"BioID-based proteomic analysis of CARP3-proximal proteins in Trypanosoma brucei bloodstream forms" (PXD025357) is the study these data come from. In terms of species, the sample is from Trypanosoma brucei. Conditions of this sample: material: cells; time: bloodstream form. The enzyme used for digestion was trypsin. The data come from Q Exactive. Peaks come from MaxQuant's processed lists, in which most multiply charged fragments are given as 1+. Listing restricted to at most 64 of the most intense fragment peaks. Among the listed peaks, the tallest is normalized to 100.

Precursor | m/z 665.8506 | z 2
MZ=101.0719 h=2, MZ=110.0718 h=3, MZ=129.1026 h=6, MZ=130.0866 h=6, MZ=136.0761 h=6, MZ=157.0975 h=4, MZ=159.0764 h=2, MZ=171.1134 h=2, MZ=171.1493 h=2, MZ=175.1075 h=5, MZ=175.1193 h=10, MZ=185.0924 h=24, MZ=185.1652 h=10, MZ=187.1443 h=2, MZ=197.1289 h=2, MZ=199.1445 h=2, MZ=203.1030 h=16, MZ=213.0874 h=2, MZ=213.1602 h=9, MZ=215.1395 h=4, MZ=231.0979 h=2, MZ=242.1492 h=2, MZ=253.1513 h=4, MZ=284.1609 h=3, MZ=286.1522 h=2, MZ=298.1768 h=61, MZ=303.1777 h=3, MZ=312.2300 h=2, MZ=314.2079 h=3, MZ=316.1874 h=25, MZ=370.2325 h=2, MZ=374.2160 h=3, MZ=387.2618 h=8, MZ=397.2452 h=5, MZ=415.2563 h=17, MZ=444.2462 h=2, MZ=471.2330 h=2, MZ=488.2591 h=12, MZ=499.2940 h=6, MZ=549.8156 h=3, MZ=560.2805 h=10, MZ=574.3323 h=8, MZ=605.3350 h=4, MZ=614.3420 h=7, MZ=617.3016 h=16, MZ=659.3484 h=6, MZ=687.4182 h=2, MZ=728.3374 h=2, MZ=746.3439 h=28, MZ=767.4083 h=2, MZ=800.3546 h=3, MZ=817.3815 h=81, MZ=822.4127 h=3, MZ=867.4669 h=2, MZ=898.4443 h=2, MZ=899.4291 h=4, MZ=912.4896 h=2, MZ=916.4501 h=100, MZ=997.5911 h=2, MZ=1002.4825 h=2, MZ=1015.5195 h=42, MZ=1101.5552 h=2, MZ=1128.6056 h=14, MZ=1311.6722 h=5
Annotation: y8+ at 916.4501, y7+ at 817.3815, b3-H2O+ at 298.1768, y9+ at 1015.5195, y6+ at 746.3439, b3+ at 316.1874, b2-H2O+ at 185.0924, b4+ at 415.2563, y5+ at 617.3016, b2+ at 203.1030, y10+ at 1128.6056, y4+ at 488.2591, y1+ at 175.1193, internal-LV-CO at 185.1652, internal-LV at 213.1602, a4+ at 387.2618, a2+ at 175.1075, b4-H2O+ at 397.2452, y8-NH3+ at 899.4291, internal-TL at 215.1395, y2+ at 303.1777, internal-TLV at 314.2079, y7-NH3+ at 800.3546, y3+ at 374.2160, internal-TL-CO at 187.1443, internal-VV-CO at 171.1493, internal-VA at 171.1134, internal-VV at 199.1445, y2-NH3+ at 286.1522, internal-LVV at 312.2300, internal-TL-H2O at 197.1289, Imm-Q at 101.0719, y4-NH3+ at 471.2330, y8-H2O+ at 898.4443, y6-H2O+ at 728.3374
Possible sequences:
  TTLVVAEENAQR (very strong)
Formula: C55H95N17O21
Precursor error: -1.6 ppm
Explained intensity: 83%
Bond coverage: 10 of 11
Taxon: Trypanosoma brucei
Order not shown by the fragments: none